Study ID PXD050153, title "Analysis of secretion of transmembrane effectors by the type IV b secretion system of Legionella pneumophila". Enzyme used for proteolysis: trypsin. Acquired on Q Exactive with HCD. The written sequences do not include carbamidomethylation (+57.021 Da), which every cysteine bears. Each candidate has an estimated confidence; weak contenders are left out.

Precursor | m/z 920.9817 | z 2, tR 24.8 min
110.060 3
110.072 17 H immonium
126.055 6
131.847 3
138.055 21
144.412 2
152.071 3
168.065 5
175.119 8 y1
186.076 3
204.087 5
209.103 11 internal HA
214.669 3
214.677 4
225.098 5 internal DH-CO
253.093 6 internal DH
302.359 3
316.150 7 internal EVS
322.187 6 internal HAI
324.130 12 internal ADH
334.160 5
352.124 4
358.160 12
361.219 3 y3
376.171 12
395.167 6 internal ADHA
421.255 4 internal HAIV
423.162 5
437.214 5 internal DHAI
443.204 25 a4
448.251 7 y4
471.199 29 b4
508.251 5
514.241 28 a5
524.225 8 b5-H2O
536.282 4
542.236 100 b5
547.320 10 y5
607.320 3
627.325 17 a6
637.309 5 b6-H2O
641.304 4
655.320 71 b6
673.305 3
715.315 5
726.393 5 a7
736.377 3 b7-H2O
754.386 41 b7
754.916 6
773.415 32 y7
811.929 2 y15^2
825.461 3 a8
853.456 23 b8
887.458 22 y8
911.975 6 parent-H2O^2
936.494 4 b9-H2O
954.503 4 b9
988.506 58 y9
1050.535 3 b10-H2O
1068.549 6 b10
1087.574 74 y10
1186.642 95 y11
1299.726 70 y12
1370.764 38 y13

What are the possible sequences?
FADHAIVVTNPEVSSVR (99%)